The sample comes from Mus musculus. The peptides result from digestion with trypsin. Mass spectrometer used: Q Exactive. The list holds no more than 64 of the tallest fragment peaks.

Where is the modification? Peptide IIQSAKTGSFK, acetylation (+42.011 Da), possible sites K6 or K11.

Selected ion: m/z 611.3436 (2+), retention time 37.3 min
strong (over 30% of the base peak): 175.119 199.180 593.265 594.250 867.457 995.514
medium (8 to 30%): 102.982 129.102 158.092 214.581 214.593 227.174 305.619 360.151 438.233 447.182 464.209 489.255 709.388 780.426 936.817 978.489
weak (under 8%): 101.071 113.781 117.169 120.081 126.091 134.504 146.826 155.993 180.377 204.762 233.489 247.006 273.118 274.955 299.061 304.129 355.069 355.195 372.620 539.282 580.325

K6 fits y4 at 438.233 and y5 at 539.282; the alternative, K11, fails to. site: K6 | peptide: IIQSAK[Acetyl]TGSFK.

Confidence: 99%
Peak assignments:
438.233 y4
539.282 y5
709.388 y6
355.195 y6^2
780.426 y7
867.457 y8
995.514 y9
227.174 b2
129.102 y1-H2O
978.489 y9-NH3
489.255 y9-H2O^2
199.180 a2
101.071 imm. Q
120.081 imm. F
126.091 imm. K(ac)-NH3